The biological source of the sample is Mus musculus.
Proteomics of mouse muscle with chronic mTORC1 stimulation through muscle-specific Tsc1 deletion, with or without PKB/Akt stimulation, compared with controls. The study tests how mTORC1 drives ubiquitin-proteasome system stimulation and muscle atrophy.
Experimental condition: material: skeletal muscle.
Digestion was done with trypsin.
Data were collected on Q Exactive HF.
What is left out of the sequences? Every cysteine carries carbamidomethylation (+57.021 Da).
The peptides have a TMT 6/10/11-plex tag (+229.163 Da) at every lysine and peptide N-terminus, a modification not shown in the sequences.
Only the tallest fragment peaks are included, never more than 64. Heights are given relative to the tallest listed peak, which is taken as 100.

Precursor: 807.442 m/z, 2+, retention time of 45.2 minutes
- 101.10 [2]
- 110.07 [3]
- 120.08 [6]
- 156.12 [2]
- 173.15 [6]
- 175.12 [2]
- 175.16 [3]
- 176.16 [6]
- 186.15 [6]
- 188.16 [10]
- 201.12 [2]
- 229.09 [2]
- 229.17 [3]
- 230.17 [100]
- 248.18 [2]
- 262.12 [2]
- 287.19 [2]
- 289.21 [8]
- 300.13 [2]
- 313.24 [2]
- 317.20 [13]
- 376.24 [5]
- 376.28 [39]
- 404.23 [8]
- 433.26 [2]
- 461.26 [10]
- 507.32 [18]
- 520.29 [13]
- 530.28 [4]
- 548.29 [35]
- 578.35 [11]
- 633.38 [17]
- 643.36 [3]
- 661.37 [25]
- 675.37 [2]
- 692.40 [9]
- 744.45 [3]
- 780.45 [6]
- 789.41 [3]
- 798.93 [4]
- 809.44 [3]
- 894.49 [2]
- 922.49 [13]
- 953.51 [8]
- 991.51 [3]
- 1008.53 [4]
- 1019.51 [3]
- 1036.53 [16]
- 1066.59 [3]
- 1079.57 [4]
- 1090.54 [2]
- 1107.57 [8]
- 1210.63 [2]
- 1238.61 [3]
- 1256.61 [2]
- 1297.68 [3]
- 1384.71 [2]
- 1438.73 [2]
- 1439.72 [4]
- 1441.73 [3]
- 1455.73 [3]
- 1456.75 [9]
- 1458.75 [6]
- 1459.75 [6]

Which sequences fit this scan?
SSGSLFNNAMK (99%)

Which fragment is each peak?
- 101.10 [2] ?
- 110.07 [3] ?
- 120.08 [6] imm(F)
- 156.12 [2] ?
- 173.15 [6] ?
- 175.12 [2] ?
- 175.16 [3] ?
- 176.16 [6] ?
- 186.15 [6] ?
- 188.16 [10] ?
- 201.12 [2] internal SL
- 229.09 [2] internal NN
- 229.17 [3] ?
- 230.17 [100] whole tag
- 248.18 [2] ?
- 262.12 [2] internal FN
- 287.19 [2] ?
- 289.21 [8] a1+
- 300.13 [2] internal NNA
- 313.24 [2] ?
- 317.20 [13] b1+
- 376.24 [5] a2+
- 376.28 [39] y1+
- 404.23 [8] b2+
- 433.26 [2] a3+
- 461.26 [10] b3+
- 507.32 [18] y2+
- 520.29 [13] a4+
- 530.28 [4] b4-H2O+
- 548.29 [35] b4+
- 578.35 [11] y3+
- 633.38 [17] a5+
- 643.36 [3] b5-H2O+
- 661.37 [25] b5+
- 675.37 [2] y4-NH3+
- 692.40 [9] y4+
- 744.45 [3] ?
- 780.45 [6] ?
- 789.41 [3] y5-NH3+
- 798.93 [4] parent-NH3++
- 809.44 [3] ?
- 894.49 [2] a7+
- 922.49 [13] b7+
- 953.51 [8] y6+
- 991.51 [3] ?
- 1008.53 [4] a8+
- 1019.51 [3] b8-NH3+
- 1036.53 [16] b8+
- 1066.59 [3] y7+
- 1079.57 [4] a9+
- 1090.54 [2] b9-NH3+
- 1107.57 [8] b9+
- 1210.63 [2] ?
- 1238.61 [3] b10+
- 1256.61 [2] ?
- 1297.68 [3] y10+
- 1384.71 [2] ?
- 1438.73 [2] ?
- 1439.72 [4] ?
- 1441.73 [3] ?
- 1455.73 [3] ?
- 1456.75 [9] ?
- 1458.75 [6] ?
- 1459.75 [6] ?

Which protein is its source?
Murinoglobulin-1 (Mug1, P28665), residues 1084 to 1094; it is shared, with other genes numbering 1.

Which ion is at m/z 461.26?
At m/z 461.26: b3+, corresponding to the first 3 residues (SSG), charge 1+.

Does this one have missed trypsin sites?
No site was missed.

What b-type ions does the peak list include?
b1, b2, b3, b4, b5, b7, b8, b9 and b10.